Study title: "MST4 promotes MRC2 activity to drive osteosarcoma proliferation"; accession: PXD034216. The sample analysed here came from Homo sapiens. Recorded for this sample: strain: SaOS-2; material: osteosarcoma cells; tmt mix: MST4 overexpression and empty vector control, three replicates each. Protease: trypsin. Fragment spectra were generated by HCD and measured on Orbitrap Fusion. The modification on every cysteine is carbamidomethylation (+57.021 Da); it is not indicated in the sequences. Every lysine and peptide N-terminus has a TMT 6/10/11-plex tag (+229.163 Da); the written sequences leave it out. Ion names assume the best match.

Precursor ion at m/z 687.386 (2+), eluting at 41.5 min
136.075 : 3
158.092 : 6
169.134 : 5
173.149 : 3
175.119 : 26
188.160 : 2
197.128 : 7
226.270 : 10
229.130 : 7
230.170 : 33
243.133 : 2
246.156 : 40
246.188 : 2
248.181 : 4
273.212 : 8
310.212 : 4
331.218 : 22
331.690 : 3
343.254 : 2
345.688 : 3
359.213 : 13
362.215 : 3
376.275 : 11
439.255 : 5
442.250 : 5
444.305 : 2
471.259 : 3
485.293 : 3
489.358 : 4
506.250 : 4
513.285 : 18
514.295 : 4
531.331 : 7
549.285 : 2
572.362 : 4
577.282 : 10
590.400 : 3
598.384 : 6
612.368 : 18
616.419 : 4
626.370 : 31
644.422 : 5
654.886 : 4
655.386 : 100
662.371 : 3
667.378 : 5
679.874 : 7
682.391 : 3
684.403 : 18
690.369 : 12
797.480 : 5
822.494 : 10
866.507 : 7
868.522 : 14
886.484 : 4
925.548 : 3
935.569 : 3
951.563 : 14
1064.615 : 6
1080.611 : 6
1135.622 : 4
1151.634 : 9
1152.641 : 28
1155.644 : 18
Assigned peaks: 175.119 -> y1 +R, 246.156 -> y2 +A, 684.403 -> y6, 797.480 -> y7 +I, 868.522 -> y8 +A, 359.213 -> b1 +E, 506.250 -> b2 +M(ox), 577.282 -> b3 +A, 690.369 -> b4 +I, 886.484 -> b6 +PV, 158.092 -> y1-NH3, 229.130 -> y2-NH3, 471.259 -> y4-NH3, 667.378 -> y6-NH3, 951.563 -> y9-CH4SO, 442.250 -> b2-CH4SO, 513.285 -> b3-CH4SO, 626.370 -> b4-CH4SO, 822.494 -> b6-CH4SO, 935.569 -> b7-CH4SO, 1064.615 -> b8-CH4SO, 331.218 -> a1, 549.285 -> a3, 662.371 -> a4, 655.386 -> parent-CH4SO^2, 310.212 -> internal-IPV, 439.255 -> internal-PVLE, 230.170 -> tag ion
Plausible peptides:
1. EM(ox)AIPVLEAR [0.99]
PTMs: oxidation on M2
Formula: C57[13C]4H105N14[15N]O18S
Share of listed intensity explained: 66%
Protein match: Delta-1-pyrroline-5-carboxylate synthase (ALDH18A1, P54886)
Position in protein: 150-159
Observed mass: 1372.757 Da